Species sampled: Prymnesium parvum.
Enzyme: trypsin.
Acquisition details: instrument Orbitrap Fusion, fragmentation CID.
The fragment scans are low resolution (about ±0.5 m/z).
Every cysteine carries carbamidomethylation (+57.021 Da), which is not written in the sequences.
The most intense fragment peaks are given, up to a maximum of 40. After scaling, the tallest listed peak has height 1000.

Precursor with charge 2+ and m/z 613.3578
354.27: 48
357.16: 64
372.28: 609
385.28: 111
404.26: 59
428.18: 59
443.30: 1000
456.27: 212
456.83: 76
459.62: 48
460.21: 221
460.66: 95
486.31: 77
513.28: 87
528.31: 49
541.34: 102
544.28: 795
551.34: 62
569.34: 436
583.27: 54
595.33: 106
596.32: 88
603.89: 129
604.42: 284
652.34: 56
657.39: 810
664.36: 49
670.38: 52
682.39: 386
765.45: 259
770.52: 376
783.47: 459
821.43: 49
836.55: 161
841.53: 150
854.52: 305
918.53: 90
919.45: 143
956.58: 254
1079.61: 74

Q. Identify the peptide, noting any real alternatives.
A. LGVDALITAPQK
Conf.: firm, 99%

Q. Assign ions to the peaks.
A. y3-H2O+ (354.27), a4+ (357.16), y3+ (372.28), b4+ (385.28), a5+ (428.18), y4+ (443.30), b5+ (456.27), y10++ (528.31), a6+ (541.34), y5+ (544.28), b6-H2O+ (551.34), b6+ (569.34), precursor-H2O++ (604.42), y6+ (657.39), b7-H2O+ (664.36), b7+ (682.39), b8-H2O+ (765.45), y7+ (770.52), b8+ (783.47), b9-H2O+ (836.55), y8+ (841.53), b9+ (854.52), y9+ (956.58), b11+ (1079.61)

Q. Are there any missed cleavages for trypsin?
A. The peptide contains none.